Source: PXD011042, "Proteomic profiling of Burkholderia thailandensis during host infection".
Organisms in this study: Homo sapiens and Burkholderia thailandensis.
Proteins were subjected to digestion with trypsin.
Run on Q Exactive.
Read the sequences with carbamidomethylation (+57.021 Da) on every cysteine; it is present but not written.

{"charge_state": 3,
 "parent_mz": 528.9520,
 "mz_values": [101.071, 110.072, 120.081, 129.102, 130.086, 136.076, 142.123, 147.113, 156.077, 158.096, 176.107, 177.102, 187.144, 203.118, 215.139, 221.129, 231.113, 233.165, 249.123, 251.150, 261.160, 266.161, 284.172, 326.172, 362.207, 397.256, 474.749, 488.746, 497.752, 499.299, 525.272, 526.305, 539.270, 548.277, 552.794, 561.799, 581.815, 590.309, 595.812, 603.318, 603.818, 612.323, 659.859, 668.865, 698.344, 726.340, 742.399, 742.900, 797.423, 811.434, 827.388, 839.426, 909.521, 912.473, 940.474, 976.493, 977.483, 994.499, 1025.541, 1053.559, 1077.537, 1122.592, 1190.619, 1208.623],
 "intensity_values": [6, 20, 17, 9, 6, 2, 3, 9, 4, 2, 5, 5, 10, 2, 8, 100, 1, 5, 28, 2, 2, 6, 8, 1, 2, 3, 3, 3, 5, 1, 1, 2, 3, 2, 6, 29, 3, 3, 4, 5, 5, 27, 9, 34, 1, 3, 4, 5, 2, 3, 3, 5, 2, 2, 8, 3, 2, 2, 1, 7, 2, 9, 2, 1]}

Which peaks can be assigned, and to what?
110.07 imm. H; 120.08 imm. F; 129.10 y1-H2O; 130.09 y1-NH3; 147.11 y1; 187.14 internal IT-CO; 215.14 internal IT; 221.13 a2; 231.11 b2-H2O; 233.17 internal FI-CO; 249.12 b2; 251.15 internal IH; 261.16 internal FI; 266.16 y2-H2O; 284.17 y2; 326.17 internal PLD; 362.21 b3; 397.26 y3; 552.79 y9-H2O²⁺; 561.80 y9²⁺; 603.32 y10-H2O²⁺; 603.82 y10-H2O²⁺ M+1; 612.32 y10²⁺; 659.86 y11-H2O²⁺; 668.87 y11²⁺; 726.34 internal PLDRDE; 742.40 y12²⁺; 742.90 y12²⁺ M+1; 797.42 y6; 1025.54 y8; 1122.59 y9

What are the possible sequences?
TFITPLDRDEIHK
Estimated confidence: firm

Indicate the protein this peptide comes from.
DUF47 domain-containing protein (C7S16_0979, A0AAW9CZU9, Burkholderia thailandensis), residues 68 to 80.